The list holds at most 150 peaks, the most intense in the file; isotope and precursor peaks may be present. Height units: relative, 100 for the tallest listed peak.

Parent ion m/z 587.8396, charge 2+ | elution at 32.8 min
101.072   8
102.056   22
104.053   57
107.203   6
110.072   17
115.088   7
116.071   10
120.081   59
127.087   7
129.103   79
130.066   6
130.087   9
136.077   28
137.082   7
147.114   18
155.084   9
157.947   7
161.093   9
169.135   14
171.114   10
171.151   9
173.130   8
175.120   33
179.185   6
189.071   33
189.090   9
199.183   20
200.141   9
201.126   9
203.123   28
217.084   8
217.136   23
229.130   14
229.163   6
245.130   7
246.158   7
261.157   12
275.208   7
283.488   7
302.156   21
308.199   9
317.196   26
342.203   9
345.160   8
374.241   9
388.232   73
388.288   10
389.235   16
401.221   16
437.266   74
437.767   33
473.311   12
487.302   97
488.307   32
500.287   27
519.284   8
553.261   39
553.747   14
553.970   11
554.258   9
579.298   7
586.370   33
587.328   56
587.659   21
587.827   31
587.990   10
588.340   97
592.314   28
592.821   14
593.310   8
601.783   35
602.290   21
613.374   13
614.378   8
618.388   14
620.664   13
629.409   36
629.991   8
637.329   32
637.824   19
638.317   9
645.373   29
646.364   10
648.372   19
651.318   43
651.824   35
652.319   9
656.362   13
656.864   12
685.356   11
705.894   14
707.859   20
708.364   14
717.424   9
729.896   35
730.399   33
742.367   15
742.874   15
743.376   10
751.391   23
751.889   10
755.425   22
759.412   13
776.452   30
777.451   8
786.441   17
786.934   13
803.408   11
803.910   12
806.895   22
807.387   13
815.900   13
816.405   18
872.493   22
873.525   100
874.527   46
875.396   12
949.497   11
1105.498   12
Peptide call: MGIPFGVVINK (99%)
Modifications: none
Monoisotopic mass: 1173.6580 Da
Precursor error: +5.7 ppm
Explained intensity: 27%
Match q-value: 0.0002
From protein: CobQ/CobB/MinD/ParA nucleotide binding domain protein (DEACI_4121, A0A8S0W5M2)
Stretches of unproven order: M1-G2, P4-F5, G6-V7
Ion assignments: 104.053 (imm M) | 120.081 (imm F) | 129.103 (y1-H2O) | 130.087 (y1-NH3) | 147.114 (y1) | 189.071 (b2) | 261.157 (y2) | 302.156 (b3) | 374.241 (y3) | 401.221 (PFGV internal) | 437.266 (y8++) | 437.767 (y8++ 13C) | 473.311 (y4) | 500.287 (PFGVV internal) | 613.374 (PFGVVI internal) | 614.378 (PFGVVI internal 13C) | 629.409 (y6) | 873.525 (y8) | 874.527 (y8 13C)
Another precursor seems to contribute: MVNIAMHGHNPVLSEMVVAAAR (4+, m/z 587.55): 175.120 (y1) | 246.158 (y2) | 317.196 (y3) | 345.160 (b3) | 388.232 (y4) | 487.302 (y5) | 586.370 (y6)

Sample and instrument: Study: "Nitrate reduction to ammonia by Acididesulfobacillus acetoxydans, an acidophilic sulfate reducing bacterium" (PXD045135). Organism: Acididesulfobacillus acetoxydans. The sample: strain: DSM 29876; material: cells; medium: anoxic basal medium with glycerol and yeast extract; time: mid-exponential phase; treatment: sulfate as electron acceptor (20 mM sulfate). The sample was digested using trypsin. The instrument was Orbitrap Exploris 480, and the fragmentation method was HCD.